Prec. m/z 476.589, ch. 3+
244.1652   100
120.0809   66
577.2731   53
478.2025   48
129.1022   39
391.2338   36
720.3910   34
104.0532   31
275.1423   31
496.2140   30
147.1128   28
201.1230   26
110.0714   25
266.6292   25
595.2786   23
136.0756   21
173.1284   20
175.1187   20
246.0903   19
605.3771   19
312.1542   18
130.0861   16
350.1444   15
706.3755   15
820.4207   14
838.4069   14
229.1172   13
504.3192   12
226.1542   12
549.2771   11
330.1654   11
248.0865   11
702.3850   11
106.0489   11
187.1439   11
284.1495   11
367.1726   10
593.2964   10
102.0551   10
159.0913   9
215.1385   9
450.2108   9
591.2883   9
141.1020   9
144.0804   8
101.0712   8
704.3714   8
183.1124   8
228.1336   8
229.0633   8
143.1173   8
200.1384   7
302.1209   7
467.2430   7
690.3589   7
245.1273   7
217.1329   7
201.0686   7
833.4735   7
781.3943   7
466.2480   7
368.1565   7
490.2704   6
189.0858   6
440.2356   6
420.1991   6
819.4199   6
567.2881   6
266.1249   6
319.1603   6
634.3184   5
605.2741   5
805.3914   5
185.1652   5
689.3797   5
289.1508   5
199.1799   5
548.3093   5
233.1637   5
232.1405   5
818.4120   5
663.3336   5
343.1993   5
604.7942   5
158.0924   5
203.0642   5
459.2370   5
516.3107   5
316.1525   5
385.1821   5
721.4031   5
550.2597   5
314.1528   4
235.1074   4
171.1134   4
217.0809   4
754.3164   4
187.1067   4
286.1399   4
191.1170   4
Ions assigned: 147.11 y1, 244.17 y2, 391.23 y3, 504.32 y4, 720.39 y6, 833.47 y7, 368.16 b3, 496.21 b4, 595.28 b5, 129.10 y1-H2O, 130.09 y1-NH3, 226.15 y2-H2O, 702.39 y6-H2O, 350.14 b3-H2O, 478.20 b4-H2O, 577.27 b5-H2O, 690.36 b6-H2O, 102.06 a1, 567.29 a5, 187.14 int(TL-CO), 189.09 int(DT-CO), 200.14 int(QV-CO), 201.12 int(LD-CO), 215.14 int(TL), 217.08 int(DT), 217.13 int(FP-CO), 228.13 int(QV), 229.12 int(LD), 245.13 int(FP), 266.12 int(HQ), 312.15 int(LDT-H2O), 330.17 int(LDT), 367.17 int(THQ), 101.07 imm Q, 110.07 imm H, 120.08 imm F
Suggested sequence: ETHQVLDTLFPK - very strong, 99%
Mods: none; Molecular formula: C65H102N16O20; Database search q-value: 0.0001; Organism: Mus musculus; Measured neutral mass: 1426.745 Da; Residues whose order the peaks leave open: E1-H3, D7-T8

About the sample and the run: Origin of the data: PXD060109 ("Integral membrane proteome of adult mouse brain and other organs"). Species: Mus musculus. Experimental condition: genotype: wild type; material: spleen; extract: integral membrane fraction (carbonate-extracted); time: adult. Protease for the digest: trypsin.